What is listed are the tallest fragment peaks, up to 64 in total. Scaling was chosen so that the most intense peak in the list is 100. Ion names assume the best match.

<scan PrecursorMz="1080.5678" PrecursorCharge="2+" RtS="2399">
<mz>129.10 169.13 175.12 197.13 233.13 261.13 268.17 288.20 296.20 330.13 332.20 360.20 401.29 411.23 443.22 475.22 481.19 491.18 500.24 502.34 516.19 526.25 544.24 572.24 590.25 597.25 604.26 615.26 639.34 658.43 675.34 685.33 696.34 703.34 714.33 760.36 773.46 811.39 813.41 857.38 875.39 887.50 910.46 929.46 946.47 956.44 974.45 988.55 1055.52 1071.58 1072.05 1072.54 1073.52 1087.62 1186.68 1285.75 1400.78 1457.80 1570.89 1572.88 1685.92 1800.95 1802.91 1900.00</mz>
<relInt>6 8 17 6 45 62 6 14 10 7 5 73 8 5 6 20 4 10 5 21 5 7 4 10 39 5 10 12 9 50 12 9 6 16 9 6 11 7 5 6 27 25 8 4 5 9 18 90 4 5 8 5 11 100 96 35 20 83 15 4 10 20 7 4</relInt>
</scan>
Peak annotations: y1 (175.12) | y2 (288.20) | y3 (401.29) | y4 (502.34) | y6 (658.43) | y7 (773.46) | y8 (887.50) | y9 (988.55) | y10 (1087.62) | y11 (1186.68) | y12 (1285.75) | y13 (1400.78) | y14 (1457.80) | y15 (1570.89) | y16 (1685.92) | y17 (1800.95) | y18 (1900.00) | b2 (261.13) | b3 (360.20) | b4 (475.22) | b5 (590.25) | b6 (703.34) | b7 (760.36) | b8 (875.39) | b9 (974.45) | b10 (1073.52) | b2-CH4SO (197.13) | b3-CH4SO (296.20) | b4-CH4SO (411.23) | b5-CH4SO (526.25) | b5-H2O (572.24) | b6-CH4SO (639.34) | b6-H2O (685.33) | b8-CH4SO (811.39) | b8-H2O (857.38) | b9-CH4SO (910.46) | b9-H2O (956.44) | b10-H2O (1055.52) | a2 (233.13) | a3 (332.20) | a6 (675.34) | prec-NH3^2+ (1072.05) | int VDD (330.13) | int LVDD (443.22)
Ranked matches:
* M(ox)LVDDLGDVVVTNDGVTILR [firm]
Calculated monoisotopic mass: 2159.1144 Da
Backbone bonds with an ion: 17 of 19
Precursor neutral mass: 2159.121 Da
Order not fixed by the main ion series: M1-L2, G15-V16

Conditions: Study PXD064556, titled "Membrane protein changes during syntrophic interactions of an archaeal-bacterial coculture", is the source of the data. Organisms in this study: Nitratidesulfovibrio vulgaris str. Hildenborough and Methanococcus maripaludis S2. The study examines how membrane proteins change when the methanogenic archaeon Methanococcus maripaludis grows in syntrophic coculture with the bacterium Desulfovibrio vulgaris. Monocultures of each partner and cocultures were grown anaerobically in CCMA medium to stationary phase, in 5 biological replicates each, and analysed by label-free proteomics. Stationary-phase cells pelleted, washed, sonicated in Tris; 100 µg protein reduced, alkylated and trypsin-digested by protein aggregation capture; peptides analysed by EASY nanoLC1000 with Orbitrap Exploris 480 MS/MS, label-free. Conditions of this sample: material: whole cells; medium: CCMA medium, anaerobic, 37 °C; time: stationary phase. Digested with trypsin. Peptides were fragmented with HCD and the spectra were recorded on Orbitrap Exploris 480.